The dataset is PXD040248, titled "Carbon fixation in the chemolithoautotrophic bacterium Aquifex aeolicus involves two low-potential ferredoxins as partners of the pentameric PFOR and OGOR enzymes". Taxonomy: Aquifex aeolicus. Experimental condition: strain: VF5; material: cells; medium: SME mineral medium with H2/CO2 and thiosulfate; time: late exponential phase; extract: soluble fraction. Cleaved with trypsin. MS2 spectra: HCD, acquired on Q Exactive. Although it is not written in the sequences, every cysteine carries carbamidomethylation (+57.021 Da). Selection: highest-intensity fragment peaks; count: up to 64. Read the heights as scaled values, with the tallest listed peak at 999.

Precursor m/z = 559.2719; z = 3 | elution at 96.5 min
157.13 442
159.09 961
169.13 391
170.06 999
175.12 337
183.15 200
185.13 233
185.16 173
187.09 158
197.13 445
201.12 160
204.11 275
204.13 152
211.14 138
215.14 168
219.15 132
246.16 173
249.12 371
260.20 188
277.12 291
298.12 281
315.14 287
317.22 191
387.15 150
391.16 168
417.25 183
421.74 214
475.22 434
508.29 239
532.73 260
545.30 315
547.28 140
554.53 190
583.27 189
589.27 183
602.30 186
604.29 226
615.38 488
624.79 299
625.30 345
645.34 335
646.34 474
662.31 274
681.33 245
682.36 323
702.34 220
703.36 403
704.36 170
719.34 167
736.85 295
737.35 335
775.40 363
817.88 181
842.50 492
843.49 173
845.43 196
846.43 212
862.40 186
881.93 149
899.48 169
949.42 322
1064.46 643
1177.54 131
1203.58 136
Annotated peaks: 175.12 -> y1 +R, 246.16 -> y2 +A, 508.29 -> y4 +YV, 645.34 -> y5 +H, 862.40 -> y7 +GC, 949.42 -> y8 +S, 475.22 -> y8++, 1064.46 -> y9 +D, 532.73 -> y9++, 1177.54 -> y10 +I, 589.27 -> y10++, 624.79 -> y11++ +A, 681.33 -> y12++ +L, 315.14 -> b2 +WQ, 736.85 -> y13-NH3++, 298.12 -> b2-NH3, 159.09 -> imm(W), 625.30 -> y11++ M+1, 737.35 -> y13-NH3++ M+1
Proposed peptide: WQLAIDSGCHYVAR (prob. 0.99)
Mods: only the fixed ones; Formula: C74H110N22O21S; Error: +0.1 ppm; Share of listed intensity explained: 35%; Bonds covered: 10 of 13; Protein: Ferredoxin oxidoreductase beta subunit (forB1, O67255); Residues: 193-206; Organism: Aquifex aeolicus; Observed mass: 1674.794 Da